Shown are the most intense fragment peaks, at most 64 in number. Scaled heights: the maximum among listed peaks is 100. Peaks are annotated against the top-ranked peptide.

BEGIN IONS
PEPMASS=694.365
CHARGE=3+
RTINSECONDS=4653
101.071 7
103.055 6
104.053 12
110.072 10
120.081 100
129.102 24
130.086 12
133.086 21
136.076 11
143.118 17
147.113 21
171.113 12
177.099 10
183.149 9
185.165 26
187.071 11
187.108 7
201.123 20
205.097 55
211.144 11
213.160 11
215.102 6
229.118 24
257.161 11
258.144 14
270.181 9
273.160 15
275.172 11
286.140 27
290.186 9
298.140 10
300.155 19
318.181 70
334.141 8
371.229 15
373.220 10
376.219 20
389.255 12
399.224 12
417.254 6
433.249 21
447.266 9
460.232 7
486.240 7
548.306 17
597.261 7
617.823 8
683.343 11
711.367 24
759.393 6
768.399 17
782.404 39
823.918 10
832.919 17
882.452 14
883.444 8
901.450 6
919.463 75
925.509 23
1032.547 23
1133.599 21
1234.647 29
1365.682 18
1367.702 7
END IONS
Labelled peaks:
147.113  y1
275.172  y2
376.219  y3
548.306  y5
711.367  y6
782.404  y7
919.463  y8
460.232  y8++
1032.547  y9
1133.599  y10
1234.647  y11
617.823  y11++
1365.682  y12
683.343  y12++
768.399  y14++
832.919  y15++
882.452  y16++
205.097  b2
318.181  b3
129.102  y1-H2O
130.086  y1-NH3
257.161  y2-H2O
258.144  y2-NH3
901.450  y8-H2O
759.393  y14-H2O++
823.918  y15-H2O++
177.099  a2
290.186  a3
143.118  int. GI-CO
171.113  int. GI
185.165  int. IV-CO
187.071  int. EG
201.123  int. VE-CO
213.160  int. IV
229.118  int. VE
270.181  int. GIV
286.140  int. VEG
300.155  int. EGL
334.141  int. MTT
399.224  int. GIVE
101.071  immonium Q
104.053  immonium M
110.072  immonium H
120.081  immonium F
136.076  immonium Y
Assignment: FGIVEGLMTTIHAYTATQK (99%)
PTMs: none
Molecular formula: C94H149N23O28S
Theoretical neutral mass: 2080.0663 Da
Share of listed intensity explained: 82%
Bonds covered: 15 of 18
Protein: Glyceraldehyde-3-phosphate dehydrogenase (A0A6C0SMU3)
Protein positions: 230-248
Cleavage: one end was not made by the enzyme
Stretches of unproven order: F1-G2, G6-L7, T15-A16

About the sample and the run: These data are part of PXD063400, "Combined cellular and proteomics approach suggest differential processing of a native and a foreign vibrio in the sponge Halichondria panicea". The material is from Halichondria panicea. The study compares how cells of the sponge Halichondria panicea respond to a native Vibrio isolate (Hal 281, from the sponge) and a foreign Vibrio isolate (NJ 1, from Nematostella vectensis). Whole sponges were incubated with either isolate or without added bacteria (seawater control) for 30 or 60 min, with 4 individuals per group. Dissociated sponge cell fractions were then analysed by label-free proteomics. Conditions of this sample: material: dissociated sponge cells. Cleaved with trypsin. Precursors were fragmented using HCD; instrument: Q Exactive Plus.